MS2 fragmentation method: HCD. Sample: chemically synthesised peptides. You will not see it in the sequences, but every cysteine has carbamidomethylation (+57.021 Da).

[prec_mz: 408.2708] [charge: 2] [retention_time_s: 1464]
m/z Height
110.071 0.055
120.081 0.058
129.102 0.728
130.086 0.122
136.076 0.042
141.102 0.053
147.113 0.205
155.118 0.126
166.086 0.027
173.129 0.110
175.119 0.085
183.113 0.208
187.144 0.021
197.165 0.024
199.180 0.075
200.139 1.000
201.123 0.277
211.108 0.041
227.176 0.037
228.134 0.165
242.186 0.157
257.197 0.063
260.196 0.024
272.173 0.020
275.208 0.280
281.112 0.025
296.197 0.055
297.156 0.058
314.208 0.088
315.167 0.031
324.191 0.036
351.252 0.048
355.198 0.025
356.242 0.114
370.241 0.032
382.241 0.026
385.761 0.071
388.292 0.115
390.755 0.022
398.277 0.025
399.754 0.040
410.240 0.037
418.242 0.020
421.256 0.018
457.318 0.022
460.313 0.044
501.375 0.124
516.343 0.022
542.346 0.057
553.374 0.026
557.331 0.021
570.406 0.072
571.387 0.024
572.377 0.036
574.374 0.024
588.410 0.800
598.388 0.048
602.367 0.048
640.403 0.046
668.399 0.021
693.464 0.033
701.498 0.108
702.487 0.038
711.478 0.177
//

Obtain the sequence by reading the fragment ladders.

A neutral mass of 814.527 Da follows from the precursor at m/z 408.2708 with charge 2+.

y ions, from the C-terminus, starting at water plus a proton (19.018):
y1 147.113: +128.095 = K
y2 275.208: +128.095 = K
y3 388.292: +113.084 = L/I
y4 501.375: +113.083 = L/I
y5 588.410: +87.035 = S
y6 701.498: +113.088 = L/I
Remaining mass between the last y ion and MH+: 114.04 = N

b series from the N-terminal end, starting value H+ (1.007):
b2 228.134: +227.127 = perhaps A + R, or L/I + N, or Q + V (order unknown)
b3 315.167: +87.033 = S

The peptide matched here is NLSLIKK; its mass is calculated as 814.528 Da. The steps do not tell L from I, so the letters chosen there are not shown by the ladders.

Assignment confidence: confident
Annotated peaks:
129.102 y1-H2O
130.086 y1-NH3
147.113 y1
173.129 int(LS-CO)
183.113 int(LS-H2O)
199.180 int(LI-CO)
200.139 a2
201.123 int(LS)
211.108 b2-NH3
227.176 int(LI)
228.134 b2
242.186 int(IK)
257.197 y2-H2O
275.208 y2
296.197 int(LSL-H2O)
297.156 b3-H2O
314.208 int(LSL)
315.167 b3
351.252 y6²⁺
388.292 y3
399.754 precursor-NH3²⁺
410.240 b4-H2O
501.375 y4
571.387 y5-NH3
588.410 y5
701.498 y6